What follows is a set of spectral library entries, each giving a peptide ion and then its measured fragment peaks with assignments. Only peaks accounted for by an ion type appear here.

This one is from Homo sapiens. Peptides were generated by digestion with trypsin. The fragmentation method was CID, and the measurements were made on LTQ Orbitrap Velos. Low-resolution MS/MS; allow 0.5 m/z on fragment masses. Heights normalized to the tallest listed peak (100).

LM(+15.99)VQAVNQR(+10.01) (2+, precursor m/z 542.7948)
- 261.2, 40 [b2]
- 313.2, 5 [y2]
- 360.2, 12 [b3]
- 427.3, 44 [y3]
- 428.3, 6 [y3 iso1]
- 486.4, 18 [y8++]
- 488.0, 12 [b4]
- 489.1, 4 [b4 iso1]
- 559.3, 4 [b5]
- 597.2, 57 [y5]
- 598.3, 16 [y5 iso1]
- 658.3, 11 [b6]
- 708.3, 5 [y6-NH3]
- 725.3, 57 [y6]
- 726.3, 19 [y6 iso1]
- 807.5, 6 [y7-NH3]
- 824.4, 100 [y7]
- 825.4, 41 [y7 iso1]
Reliability: 0.99

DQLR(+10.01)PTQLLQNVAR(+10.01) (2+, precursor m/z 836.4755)
- 523.2, 6 [b4]
- 597.3, 2 [y5]
- 710.5, 4 [y6]
- 770.1, 27 [y13-H2O++]
- 779.1, 100 [y13++]
- 951.4, 4 [y8]
- 962.4, 5 [b8]
- 963.3, 3 [b8 iso1]
- 1047.5, 3 [a9]
- 1052.5, 2 [y9]
- 1075.5, 4 [b9]
- 1132.6, 3 [y10-NH3]
- 1149.5, 27 [y10]
- 1150.5, 20 [y10 iso1]
- 1203.5, 4 [b10]
- 1317.5, 3 [b11]
- 1410.8, 2 [y12-H2O]
- 1487.6, 3 [b13]
Reliability: 0.99

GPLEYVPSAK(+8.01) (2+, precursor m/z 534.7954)
- 240.2, 3 [a3]
- 268.2, 11 [b3]
- 369.3, 9 [a4]
- 379.1, 7 [b4-H2O]
- 397.2, 18 [b4]
- 398.3, 3 [b4 iso1]
- 410.3, 59 [y4]
- 411.2, 10 [y4 iso1]
- 491.3, 8 [y5-H2O]
- 506.2, 11 [y9++]
- 509.3, 36 [y5]
- 510.2, 3 [y5 iso1]
- 542.3, 3 [b5-H2O]
- 560.2, 7 [b5]
- 631.4, 4 [a6]
- 641.3, 6 [b6-H2O]
- 659.3, 17 [b6]
- 660.3, 8 [b6 iso1]
- 672.4, 100 [y6]
- 673.4, 34 [y6 iso1]
- 738.4, 3 [b7-H2O]
- 783.5, 8 [y7-H2O]
- 784.5, 3 [y7-H2O iso1]
- 801.4, 62 [y7]
- 802.4, 22 [y7 iso1]
- 914.4, 26 [b9 or y8]
Reliability: 0.99

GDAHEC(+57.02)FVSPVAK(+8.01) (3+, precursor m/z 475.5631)
- 211.6, 8 [y4++]
- 409.3, 20 [b7++]
- 422.3, 36 [y4]
- 423.3, 10 [y4 iso1]
- 509.3, 100 [y5]
- 608.3, 38 [y6]
- 609.4, 10 [y6 iso1]
- 670.2, 12 [b6]
- 817.3, 16 [b7]
- 818.2, 8 [b7 iso1]
Reliability: 0.99